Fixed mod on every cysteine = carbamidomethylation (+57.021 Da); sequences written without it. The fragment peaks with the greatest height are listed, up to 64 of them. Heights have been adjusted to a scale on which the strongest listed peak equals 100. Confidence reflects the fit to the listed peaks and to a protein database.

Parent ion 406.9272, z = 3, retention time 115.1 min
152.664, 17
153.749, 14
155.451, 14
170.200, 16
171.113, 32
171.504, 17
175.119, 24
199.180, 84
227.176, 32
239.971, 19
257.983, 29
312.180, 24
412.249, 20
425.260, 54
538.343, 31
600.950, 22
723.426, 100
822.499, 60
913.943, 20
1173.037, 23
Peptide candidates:
1. LLAVVNALLHR (0.99)
Modifications: none
Precursor mass error: -0.9 ppm
Matched intensity: 68%
Bond coverage: 7 of 10
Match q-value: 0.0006
Residues the ladder does not order: A3-V4, N6-A7
Fragment matches: int. AV = 171.113; y1 = 175.119; a2 = 199.180; b2 = 227.176; y2 = 312.180; y3 = 425.260; y4 = 538.343; y6 = 723.426; y7 = 822.499

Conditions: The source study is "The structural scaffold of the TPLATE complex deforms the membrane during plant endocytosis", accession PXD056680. Taxonomy: Arabidopsis thaliana. Proteolysis was carried out with trypsin.